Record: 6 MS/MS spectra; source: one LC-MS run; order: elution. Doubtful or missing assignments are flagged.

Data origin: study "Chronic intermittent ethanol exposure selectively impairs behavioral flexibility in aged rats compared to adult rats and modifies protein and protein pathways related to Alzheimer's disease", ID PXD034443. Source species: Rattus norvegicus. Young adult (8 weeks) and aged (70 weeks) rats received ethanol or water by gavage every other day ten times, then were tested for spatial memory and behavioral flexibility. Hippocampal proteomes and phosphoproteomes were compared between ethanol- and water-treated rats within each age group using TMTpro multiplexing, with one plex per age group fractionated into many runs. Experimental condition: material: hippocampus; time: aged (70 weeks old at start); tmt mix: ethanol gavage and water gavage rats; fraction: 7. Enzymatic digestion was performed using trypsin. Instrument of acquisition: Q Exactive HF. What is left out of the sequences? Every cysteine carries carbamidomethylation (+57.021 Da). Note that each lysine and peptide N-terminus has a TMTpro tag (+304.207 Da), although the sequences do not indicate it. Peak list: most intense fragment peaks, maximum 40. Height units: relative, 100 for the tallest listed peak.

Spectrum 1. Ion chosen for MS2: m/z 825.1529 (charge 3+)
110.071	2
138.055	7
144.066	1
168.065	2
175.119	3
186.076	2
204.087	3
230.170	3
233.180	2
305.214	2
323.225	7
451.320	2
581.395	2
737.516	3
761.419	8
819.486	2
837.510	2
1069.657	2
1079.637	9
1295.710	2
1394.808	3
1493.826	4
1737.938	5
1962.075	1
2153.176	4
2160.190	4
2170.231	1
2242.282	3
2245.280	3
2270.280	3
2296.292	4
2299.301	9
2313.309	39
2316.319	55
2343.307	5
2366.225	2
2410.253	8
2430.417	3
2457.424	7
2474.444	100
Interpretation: KGPSTVTDLEETKR [very likely, 90%]
Formula: C89[13C]21H188N22[15N]6O34; Protein: AP-2 complex subunit alpha-2 (Ap2a2, P18484); Stretches of unproven order: G2-V6, T7-D8, L9-E10, E11-K13
Labelled peaks: y(6) (1079.64) | b(8) (1394.81) | b(1) (737.52) | y(1) (175.12) | tag ion (305.21) | y(8) (1295.71) | y(4) (837.51)

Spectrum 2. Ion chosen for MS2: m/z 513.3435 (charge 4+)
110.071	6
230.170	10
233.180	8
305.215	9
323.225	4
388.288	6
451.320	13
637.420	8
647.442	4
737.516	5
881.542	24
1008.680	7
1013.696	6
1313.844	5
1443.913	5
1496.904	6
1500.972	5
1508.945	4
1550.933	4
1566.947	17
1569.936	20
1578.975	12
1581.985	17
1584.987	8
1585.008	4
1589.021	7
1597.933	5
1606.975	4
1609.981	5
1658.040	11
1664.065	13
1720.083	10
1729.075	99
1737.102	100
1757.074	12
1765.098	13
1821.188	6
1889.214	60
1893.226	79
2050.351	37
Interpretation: KKPFSVK [very likely, 90%]
Formula: C72[13C]28H168N14[15N]8O21; Protein: Guanine nucleotide-binding protein-like 1 (Gnl1, Q6MG06); Stretches of unproven order: P3-F4
Labelled peaks: p (2050.35) | y(5) (881.54) | y(1) (451.32) | tag ion (305.22) | y(3) (637.42) | b(5) (1500.97) | y(6) (1313.84) | b(1) (737.52)

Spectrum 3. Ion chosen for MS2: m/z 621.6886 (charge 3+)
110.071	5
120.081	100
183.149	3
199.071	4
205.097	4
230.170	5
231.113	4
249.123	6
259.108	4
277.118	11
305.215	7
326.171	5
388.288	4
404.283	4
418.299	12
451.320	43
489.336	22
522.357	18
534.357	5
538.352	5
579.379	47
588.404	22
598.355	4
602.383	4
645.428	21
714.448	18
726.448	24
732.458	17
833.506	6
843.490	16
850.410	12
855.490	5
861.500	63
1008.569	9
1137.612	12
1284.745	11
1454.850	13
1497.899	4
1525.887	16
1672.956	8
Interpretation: LAVGSEFEFGAK [near certain, 99%]
Formula: C74[13C]14H137N15[15N]4O24; Stretches of unproven order: none
Labelled peaks: imm(F) (120.08) | b(6) (861.50) | y(3) (579.38) | y(1) (451.32) | y(4) (726.45) | b(2) (489.34) | b(3) (588.40) | b(4) (645.43) | b(5)-H2O (714.45) | y(2) (522.36) | b(5) (732.46) | b(6)-H2O (843.49) | b(1) (418.30) | b(8) (1137.61) | internal-EF (277.12) | b(7) (1008.57) | tag ion (305.22) | a(6) (833.51) | internal-EF-CO (249.12) | y(5) (855.49) | internal-FG (205.10) | internal-EF-H2O (259.11)

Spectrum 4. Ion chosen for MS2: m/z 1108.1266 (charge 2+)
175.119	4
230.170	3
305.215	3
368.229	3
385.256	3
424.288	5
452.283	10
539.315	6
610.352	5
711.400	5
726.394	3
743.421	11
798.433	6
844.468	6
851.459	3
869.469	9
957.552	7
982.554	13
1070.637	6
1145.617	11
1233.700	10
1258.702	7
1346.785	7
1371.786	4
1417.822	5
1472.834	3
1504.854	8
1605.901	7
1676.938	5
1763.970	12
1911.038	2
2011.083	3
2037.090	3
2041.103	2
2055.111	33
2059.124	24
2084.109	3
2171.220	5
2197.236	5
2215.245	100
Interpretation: FSATSALYILTPFNPIR [likely, 70%]; FSATSALYILTPFNPLR [long shot, 30%]
I/L variants: identical fragment masses.
Labelled peaks, assuming the first: p (2215.25) | b(7) (982.55) | y(16) (1763.97) | y(6) (743.42) | b(8) (1145.62) | b(1) (452.28) | y(10) (1233.70) | b(6) (869.47) | y(13) (1504.85) | y(14) (1605.90) | y(8) (957.55) | b(9) (1258.70) | y(11) (1346.79) | y(9) (1070.64) | y(7) (844.47) | b(5) (798.43) | b(2) (539.32) | y(12) (1417.82) | b(3) (610.35) | y(15) (1676.94) | b(4) (711.40) | a(1) (424.29) | b(10) (1371.79) | y(1) (175.12) | tag ion (305.22) | b(6)-H2O (851.46) | b(11) (1472.83) | y(3)-NH3 (368.23) | y(3) (385.26) | y(6)-NH3 (726.39) | b(15)-NH3 (1911.04)

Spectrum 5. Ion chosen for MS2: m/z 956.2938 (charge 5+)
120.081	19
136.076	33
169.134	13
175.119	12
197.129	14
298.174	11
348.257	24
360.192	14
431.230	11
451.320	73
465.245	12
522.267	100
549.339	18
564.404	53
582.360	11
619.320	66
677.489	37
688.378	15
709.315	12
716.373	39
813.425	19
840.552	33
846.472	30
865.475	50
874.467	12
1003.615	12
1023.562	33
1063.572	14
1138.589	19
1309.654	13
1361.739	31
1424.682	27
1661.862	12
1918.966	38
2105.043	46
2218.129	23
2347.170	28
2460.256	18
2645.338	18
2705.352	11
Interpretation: CGPPPPIDNGDITSLSLPVYAPLSSVEYQCQNYYLLK [very likely, 90%]
Formula: C204[13C]14H336N46[15N]4O65S2; Stretches of unproven order: P6-I7, N9-G10, I12-N32
Labelled peaks: b(2) (522.27) | y(1) (451.32) | b(3) (619.32) | y(2) (564.40) | b(4) (716.37) | y(3) (677.49) | y(4) (840.55) | b(7) (1023.56) | imm(Y) (136.08) | b(11) (1424.68) | b(19)-NH3 (2218.13) | b(5) (813.43) | b(8) (1138.59) | a(4) (688.38) | internal-PV (197.13) | internal-PVY (360.19) | b(10) (1309.65) | internal-PV-CO (169.13) | y(5) (1003.62) | b(1) (465.25) | internal-PVYA (431.23) | internal-SLP (298.17)

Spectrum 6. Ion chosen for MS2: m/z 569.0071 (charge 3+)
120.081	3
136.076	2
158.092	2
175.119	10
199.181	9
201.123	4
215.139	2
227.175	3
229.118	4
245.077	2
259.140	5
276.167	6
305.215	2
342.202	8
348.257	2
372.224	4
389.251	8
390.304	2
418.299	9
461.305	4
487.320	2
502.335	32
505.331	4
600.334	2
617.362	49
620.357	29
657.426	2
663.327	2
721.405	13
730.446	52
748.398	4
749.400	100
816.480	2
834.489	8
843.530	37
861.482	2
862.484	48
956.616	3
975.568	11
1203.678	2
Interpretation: LSDEILIDILTR [near certain, 99%]
Formula: C70[13C]7H134N16[15N]2O24; Protein: Hexokinase-1 (Hk1, P05708); Stretches of unproven order: none
Labelled peaks: b(4) (749.40) | y(6) (730.45) | y(5) (617.36) | b(5) (862.48) | y(7) (843.53) | y(4) (502.34) | b(3) (620.36) | a(4) (721.41) | b(6) (975.57) | y(1) (175.12) | b(1) (418.30) | internal-IL-CO (199.18) | y(3) (389.25) | a(5) (834.49) | internal-LID (342.20) | y(2) (276.17) | y(2)-NH3 (259.14) | b(2) (505.33) | internal-ID (229.12) | y(3)-NH3 (372.22) | internal-ID-CO (201.12) | internal-IL (227.18) | y(8) (956.62) | tag ion (305.22) | y(1)-NH3 (158.09) | a(1) (390.30) | internal-DE (245.08) | b(8) (1203.68) | internal-LT (215.14) | y(5)-NH3 (600.33) | b(2)-H2O (487.32)